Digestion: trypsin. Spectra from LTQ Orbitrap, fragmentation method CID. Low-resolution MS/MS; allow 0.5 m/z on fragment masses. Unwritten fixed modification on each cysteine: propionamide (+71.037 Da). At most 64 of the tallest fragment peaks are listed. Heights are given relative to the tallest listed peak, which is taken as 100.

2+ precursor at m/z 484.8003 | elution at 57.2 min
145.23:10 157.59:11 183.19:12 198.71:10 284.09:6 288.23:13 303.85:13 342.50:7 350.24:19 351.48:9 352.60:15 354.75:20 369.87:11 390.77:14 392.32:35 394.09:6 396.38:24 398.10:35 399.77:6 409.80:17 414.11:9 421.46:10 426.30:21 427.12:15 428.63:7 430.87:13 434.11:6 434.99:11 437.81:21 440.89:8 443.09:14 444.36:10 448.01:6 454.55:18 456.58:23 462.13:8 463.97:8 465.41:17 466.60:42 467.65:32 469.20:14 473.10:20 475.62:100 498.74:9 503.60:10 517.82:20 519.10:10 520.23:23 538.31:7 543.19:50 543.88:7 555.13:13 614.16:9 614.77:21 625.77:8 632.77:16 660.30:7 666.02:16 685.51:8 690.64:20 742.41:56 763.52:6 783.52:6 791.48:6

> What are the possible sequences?
LLGAAGPTLR
Estimated confidence: fairly confident

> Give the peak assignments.
- 284.09: b3
- 288.23: y2
- 426.30: b5
- 475.62: prec-H2O++
- 543.19: y5
- 614.16: y6
- 685.51: y7
- 742.41: y8

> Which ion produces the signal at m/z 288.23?
The annotation at m/z 288.23 is y2, which stands for the last 2 residues (LR), charge 1+.

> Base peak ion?
Ion: prec-H2O++. m/z: 475.62. Corresponds to the whole peptide after loss of water.

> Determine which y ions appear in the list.
y2, y5, y6, y7 and y8.